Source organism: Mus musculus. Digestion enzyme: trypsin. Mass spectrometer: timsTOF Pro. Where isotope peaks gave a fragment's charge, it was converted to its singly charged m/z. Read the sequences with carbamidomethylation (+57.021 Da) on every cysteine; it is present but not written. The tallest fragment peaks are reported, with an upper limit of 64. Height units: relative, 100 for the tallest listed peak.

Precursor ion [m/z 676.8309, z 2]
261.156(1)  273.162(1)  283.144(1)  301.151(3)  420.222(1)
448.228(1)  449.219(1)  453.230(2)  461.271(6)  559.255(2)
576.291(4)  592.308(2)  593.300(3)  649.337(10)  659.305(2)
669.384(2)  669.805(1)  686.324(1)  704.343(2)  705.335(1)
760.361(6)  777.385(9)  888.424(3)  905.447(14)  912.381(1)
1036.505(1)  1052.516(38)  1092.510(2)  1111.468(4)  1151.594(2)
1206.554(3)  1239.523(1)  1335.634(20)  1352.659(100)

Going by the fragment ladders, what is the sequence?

For precursor m/z 676.8309 and charge 2+: neutral mass 1351.647 Da.

y-ion ladder, read starting at the C-terminus, from H2O plus a proton (19.018):
y2 261.156: +242.138 = perhaps E + L/I, or K + N (order unknown)
y? 461.271: +200.115 = perhaps L/I + S, or T + V (order unknown)
y? 592.308: +131.037 = M
y? 649.337: +57.029 = G
y? 777.385: +128.048 = Q
y? 905.447: +128.062 = Q
y? 1052.516: +147.069 = F
y? 1151.594: +99.078 = V
Final y -> MH+: 201.06 = perhaps N + S (order unknown)

b series, N-terminal residue first, counted from a proton (1.007):
b? 301.151: +300.144 = a gap, not read here
b? 704.343: +403.192 = a gap, not read here
b? 1092.510: +388.167 = a gap, not read here
b? 1206.554: +114.044 = N
From: last b ion; to: whole peptide (MH+ - H2O); difference: 128.09 = K

What the steps support is <gap 201.06>VFQQGM<gap 200.115>NK; they leave the rest open.

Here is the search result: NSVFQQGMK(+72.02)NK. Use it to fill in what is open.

- NS: calculated 201.075, observed 201.06
- K(+72.02): calculated 200.116, observed 200.115
Peptide mass: 1351.655 Da (calculated).

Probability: 90%
Matched peaks: 261.156 y2 | 283.144 b3-H2O | 301.151 b3 | 453.230 y7 2+ | 461.271 y3 | 559.255 b5-NH3 | 576.291 y9 2+ | 592.308 y4 | 649.337 y5 | 686.324 b6-H2O | 704.343 b6 | 760.361 y6-NH3 | 777.385 y6 | 888.424 y7-NH3 | 905.447 y7 | 1052.516 y8 | 1092.510 b9 | 1151.594 y9 | 1206.554 b10 | 1352.659 prec